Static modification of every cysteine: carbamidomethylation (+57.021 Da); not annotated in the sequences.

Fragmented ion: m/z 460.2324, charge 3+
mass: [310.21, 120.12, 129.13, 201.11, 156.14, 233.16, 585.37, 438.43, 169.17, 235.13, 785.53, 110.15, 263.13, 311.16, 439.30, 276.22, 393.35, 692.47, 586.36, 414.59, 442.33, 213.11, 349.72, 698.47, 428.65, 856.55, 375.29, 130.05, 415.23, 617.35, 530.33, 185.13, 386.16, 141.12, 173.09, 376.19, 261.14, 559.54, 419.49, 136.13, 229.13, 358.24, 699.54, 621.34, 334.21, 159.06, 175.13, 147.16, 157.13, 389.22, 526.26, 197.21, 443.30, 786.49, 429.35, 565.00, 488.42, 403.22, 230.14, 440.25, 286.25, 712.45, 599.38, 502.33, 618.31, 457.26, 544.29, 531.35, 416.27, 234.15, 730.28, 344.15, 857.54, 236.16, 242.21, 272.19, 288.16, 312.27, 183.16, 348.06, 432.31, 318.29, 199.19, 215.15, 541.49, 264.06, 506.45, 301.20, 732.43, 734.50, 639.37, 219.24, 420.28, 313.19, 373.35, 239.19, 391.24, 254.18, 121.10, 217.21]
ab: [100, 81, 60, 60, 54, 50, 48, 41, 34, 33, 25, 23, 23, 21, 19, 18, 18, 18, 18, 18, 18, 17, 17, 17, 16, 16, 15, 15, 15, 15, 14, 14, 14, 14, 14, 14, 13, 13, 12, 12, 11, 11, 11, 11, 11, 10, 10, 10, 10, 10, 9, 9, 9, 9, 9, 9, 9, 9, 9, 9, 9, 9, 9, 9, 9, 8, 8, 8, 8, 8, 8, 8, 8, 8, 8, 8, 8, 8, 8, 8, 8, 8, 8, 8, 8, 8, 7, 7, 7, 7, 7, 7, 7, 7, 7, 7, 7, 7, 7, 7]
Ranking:
* M[Oxidation]LDFASLFKPGH, 99%
Calculated mass: 1377.6751 Da
Explained intensity: 37%
Observed mass: 1377.675 Da
Peak labels: 310.21 y3, 120.12 immonium F, 156.14 y1, 233.16 a2, 585.37 y5, 438.43 y4, 785.53 y7, 110.15 immonium H, 393.35 y7^2, 586.36 y5 M+1, 213.11 y2, 349.72 y6^2, 698.47 y6, 856.55 y8, 261.14 b2, 358.24 b3-H2O, 786.49 y7 M+1, 502.33 y9^2, 857.54 y8 M+1

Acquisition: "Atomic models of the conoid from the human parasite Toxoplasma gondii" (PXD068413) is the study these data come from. This sample is of Toxoplasma gondii origin. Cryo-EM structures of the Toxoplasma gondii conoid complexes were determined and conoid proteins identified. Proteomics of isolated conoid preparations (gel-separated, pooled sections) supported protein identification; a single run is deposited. Proteolysis: trypsin. Instrument = Orbitrap Eclipse. Low-resolution MS/MS; allow 0.5 m/z on fragment masses.